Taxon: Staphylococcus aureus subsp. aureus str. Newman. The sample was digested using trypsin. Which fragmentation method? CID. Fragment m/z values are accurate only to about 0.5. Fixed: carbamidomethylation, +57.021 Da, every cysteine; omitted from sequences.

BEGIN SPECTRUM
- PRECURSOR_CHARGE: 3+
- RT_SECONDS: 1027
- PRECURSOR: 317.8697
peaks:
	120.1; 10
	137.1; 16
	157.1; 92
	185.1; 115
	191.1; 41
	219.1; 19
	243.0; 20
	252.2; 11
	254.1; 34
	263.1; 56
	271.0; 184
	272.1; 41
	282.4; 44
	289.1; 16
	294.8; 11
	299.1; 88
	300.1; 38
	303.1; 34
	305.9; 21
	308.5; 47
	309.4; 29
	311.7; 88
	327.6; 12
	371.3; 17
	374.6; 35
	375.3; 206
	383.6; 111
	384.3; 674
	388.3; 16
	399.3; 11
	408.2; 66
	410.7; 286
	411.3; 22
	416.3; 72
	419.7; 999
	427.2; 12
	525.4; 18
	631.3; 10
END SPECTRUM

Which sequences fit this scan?
1. LALEHK[Label:13C(6)15N(2)]PK[Label:13C(6)15N(2)] - 99%

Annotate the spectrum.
{"157.1": "a(2)", "185.1": "b(2)", "263.1": "y(4)^2+", "375.3": "y(6)-H2O^2+", "384.3": "y(6)^2+", "410.7": "y(7)-H2O^2+", "419.7": "y(7)^2+"}

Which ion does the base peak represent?
mz=419.7; ion=y(7)^2+; description=the last 7 residues (ALEHKPK), charge 2+

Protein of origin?
Serine hydroxymethyltransferase (glyA, A6QIV7), residues 158 to 165.

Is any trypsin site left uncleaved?
None.